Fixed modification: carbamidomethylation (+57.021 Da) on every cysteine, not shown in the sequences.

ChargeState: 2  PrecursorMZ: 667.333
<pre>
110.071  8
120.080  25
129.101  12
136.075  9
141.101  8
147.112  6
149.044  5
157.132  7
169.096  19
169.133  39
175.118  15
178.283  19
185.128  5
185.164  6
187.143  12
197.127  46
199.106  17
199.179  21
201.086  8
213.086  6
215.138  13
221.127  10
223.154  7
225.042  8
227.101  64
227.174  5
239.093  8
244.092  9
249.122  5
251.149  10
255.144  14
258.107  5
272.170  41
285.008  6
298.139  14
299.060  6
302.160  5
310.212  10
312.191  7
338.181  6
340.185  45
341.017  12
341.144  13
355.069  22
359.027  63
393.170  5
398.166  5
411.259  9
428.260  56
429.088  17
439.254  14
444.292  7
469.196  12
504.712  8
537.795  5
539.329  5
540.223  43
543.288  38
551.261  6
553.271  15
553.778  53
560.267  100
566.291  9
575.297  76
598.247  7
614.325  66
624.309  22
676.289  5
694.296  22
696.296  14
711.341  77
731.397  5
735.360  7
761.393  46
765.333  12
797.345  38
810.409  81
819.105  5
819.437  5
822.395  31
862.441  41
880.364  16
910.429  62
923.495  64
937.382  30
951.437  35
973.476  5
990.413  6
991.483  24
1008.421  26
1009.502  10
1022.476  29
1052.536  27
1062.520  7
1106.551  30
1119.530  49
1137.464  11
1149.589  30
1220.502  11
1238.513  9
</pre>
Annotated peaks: 175.118 = y(1), 444.292 = y(4), 735.360 = y(6), 822.395 = y(7), 951.437 = y(8), 1022.476 = y(9), 1119.530 = y(10), 560.267 = y(10)++, 215.138 = b(2), 312.191 = b(3), 551.261 = y(10)-H2O++, 197.127 = b(2)-H2O, 187.143 = a(2)
Putative peptide: LTPAESCMGLVR (confidence 0.99)
Modifications: only the fixed ones
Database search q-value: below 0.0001
From protein: BLOC-3 complex member HPS4 (HPS4, Q9NQG7)
Location: 529-540
Species: Homo sapiens
Residues the ladder does not order: L1-T2, C7-M8, G9-V11

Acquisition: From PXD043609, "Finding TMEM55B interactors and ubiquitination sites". Organism: Homo sapiens. The sample: strain: U2OS; material: cells; genotype: overexpression of TMEM55B-GFP; extract: GFP immunoprecipitation, gel bands. The protease used was trypsin. The spectra come from Orbitrap Fusion Lumos, and fragmentation was by HCD.